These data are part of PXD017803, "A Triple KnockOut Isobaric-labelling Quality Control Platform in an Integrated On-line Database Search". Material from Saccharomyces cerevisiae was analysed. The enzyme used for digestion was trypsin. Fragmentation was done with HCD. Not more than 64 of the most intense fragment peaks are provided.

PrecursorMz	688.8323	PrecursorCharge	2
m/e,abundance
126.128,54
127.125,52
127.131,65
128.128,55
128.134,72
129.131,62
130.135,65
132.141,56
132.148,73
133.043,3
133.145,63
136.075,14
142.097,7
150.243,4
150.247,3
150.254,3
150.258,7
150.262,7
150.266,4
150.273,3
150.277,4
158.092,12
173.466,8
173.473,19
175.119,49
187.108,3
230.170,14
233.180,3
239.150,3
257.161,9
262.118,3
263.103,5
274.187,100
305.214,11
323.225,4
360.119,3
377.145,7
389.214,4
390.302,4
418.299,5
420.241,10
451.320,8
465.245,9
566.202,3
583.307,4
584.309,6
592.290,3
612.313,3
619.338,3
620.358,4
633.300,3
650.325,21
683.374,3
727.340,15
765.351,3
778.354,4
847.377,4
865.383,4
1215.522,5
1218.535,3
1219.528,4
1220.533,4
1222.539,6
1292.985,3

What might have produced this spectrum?
(itraq8)-C(cam)FDFNDVR
Confidence: almost certain, 99%

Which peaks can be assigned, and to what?
y1 at 175.119, y2 at 274.187, y3 at 389.214, y5 at 650.325, y6 at 765.351, b1 at 465.245, b2 at 612.313, b3 at 727.340, y1-NH3 at 158.092, y2-NH3 at 257.161, y5-NH3 at 633.300, int DFN at 377.145, C(cam) immonium at 133.043, cleaved tag at 305.214